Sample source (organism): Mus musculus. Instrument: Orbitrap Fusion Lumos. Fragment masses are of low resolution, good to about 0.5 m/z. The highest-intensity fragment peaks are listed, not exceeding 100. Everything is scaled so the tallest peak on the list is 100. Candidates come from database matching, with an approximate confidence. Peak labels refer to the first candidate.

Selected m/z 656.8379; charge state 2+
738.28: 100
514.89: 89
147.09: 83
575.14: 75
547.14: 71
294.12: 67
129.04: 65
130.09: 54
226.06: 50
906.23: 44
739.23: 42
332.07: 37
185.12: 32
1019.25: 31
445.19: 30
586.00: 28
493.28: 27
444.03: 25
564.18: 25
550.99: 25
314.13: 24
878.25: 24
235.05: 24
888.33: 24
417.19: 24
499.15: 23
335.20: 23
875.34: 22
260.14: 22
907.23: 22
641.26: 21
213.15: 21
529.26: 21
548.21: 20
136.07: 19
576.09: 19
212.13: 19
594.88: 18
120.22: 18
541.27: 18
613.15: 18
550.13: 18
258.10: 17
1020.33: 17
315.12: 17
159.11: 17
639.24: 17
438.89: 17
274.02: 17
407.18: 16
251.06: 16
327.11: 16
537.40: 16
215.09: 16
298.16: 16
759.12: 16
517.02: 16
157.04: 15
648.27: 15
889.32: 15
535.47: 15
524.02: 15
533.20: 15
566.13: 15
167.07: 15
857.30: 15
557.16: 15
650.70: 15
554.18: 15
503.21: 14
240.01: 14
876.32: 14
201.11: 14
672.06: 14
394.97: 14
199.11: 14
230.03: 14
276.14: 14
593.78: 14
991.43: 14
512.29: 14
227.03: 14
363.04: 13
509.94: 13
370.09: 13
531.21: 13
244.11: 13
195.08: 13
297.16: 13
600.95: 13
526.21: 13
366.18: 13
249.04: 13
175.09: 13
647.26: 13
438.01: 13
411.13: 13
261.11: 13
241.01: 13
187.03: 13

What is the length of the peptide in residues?
Residue count: 11.

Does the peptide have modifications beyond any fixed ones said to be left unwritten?
Yes, it is modified: cyclisation to pyroglutamate on the N-terminus.

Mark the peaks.
y1-H2O 129.04; y1 147.09; a2 185.12; b2 213.15; y2 294.12; y3 407.18; b4 438.01; y4 554.18; b5-H2O 557.16; b5 575.14; b5 isotope 576.09; y5 641.26; b6 672.06; y6 738.28; y6 isotope 739.23; b7 759.12; y7 875.34; y7 isotope 876.32; b8-H2O 888.33; b8 906.23; b8 isotope 907.23; b9 1019.25; b9 isotope 1020.33

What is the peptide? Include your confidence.
(-17.03)-QTPQHPSFLFK
Estimated probability: 99%